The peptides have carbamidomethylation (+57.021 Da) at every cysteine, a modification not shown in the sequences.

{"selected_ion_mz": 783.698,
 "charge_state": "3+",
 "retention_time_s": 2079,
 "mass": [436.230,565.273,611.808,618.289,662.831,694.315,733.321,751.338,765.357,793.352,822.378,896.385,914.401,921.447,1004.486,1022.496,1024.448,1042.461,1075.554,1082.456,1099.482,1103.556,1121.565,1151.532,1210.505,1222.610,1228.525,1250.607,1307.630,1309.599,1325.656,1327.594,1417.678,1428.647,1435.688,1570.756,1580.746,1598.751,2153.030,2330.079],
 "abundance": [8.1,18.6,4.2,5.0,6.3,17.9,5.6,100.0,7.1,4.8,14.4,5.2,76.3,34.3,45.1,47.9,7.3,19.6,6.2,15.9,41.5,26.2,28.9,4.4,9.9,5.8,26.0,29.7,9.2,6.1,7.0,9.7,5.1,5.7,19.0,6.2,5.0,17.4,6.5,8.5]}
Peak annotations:
436.230 → y3+ +NFR
565.273 → y4+ +E
694.315 → y5+ +E
751.338 → y6+ +G
914.401 → y7+ +Y
1042.461 → y8+ +Q
1099.482 → y9+ +G
1228.525 → y10+ +E
1327.594 → y11+ +V
1428.647 → y12+ +T
618.289 → b5+
765.357 → b6+ +F
822.378 → b7+ +G
921.447 → b8+ +V
1022.496 → b9+ +T
1121.565 → b10+ +V
1250.607 → b11+ +E
1307.630 → b12+ +G
1435.688 → b13+ +Q
1598.751 → b14+ +Y
733.321 → y6-H2O+
896.385 → y7-H2O+
1024.448 → y8-H2O+
1082.456 → y9-NH3+
1210.505 → y10-H2O+
1004.486 → b9-H2O+
1103.556 → b10-H2O+
1417.678 → b13-H2O+
1580.746 → b14-H2O+
1222.610 → a11+
1570.756 → a14+
Best candidate: KPYNDFGVTVEGQYGEENFR, 99%
Mods: none | Elemental formula: C105H149N27O35 | Share of listed intensity explained: 93% | Cleavages seen: 13 of 19 | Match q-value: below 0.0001 | Protein's organism: Caulobacter vibrioides | Order taken from the database: K1-D5, N18-R20

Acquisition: The material is from Caulobacter vibrioides NA1000. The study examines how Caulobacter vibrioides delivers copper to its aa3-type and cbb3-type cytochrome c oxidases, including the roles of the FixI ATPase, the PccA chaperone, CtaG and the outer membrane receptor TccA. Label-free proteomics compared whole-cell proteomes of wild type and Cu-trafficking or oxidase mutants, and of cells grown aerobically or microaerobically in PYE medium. Conditions of this sample: strain: NA1000; material: whole cells. Enzyme used for proteolysis: trypsin. Acquired on timsTOF Pro.